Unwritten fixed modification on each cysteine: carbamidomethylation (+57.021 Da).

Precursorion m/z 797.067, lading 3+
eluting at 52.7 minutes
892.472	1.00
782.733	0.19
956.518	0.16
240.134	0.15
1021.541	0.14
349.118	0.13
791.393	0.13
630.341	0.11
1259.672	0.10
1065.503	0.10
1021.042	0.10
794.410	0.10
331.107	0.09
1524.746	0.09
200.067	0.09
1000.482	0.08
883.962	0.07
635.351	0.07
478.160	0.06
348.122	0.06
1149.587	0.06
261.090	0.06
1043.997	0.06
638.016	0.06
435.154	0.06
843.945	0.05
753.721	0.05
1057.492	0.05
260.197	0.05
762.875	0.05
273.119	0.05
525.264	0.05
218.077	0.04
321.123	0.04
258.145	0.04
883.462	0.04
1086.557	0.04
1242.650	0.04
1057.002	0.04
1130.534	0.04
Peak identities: y2+ (260.197) | y6+ (635.351) | y11+ (1259.672) | y11++ (630.341) | y14++ (794.410) | y15++ (843.945) | y16++ (892.472) | y17++ (956.518) | y18++ (1021.042) | y19++ (1086.557) | y20+++ (753.721) | b2+ (218.077) | b3+ (349.118) | b4+ (478.160) | b19++ (1065.503) | y11-NH3+ (1242.650) | y16-H2O++ (883.462) | y16-NH3++ (883.962) | b2-H2O+ (200.067) | b3-H2O+ (331.107) | a3+ (321.123) | p-NH3+++ (791.393) | int EK-H2O (240.134) | int EK (258.145) | int ME (261.090) | int SME (348.122) | int PVAQE (525.264) | y18++ iso1 (1021.541)
Rank 1: [Carbamyl]-SSMEKPVAQEPERIEFGGNIK
Reliability: fairly confident
Modifications: carbamylation on the N-terminus; Calculated monoisotopic mass: 2388.1744 Da; Protein match: Remodeling and spacing factor 1 (RSF1, Q96T23)

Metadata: Species of origin: Homo sapiens. Digest: trypsin. The technique used to fragment the peptides was HCD.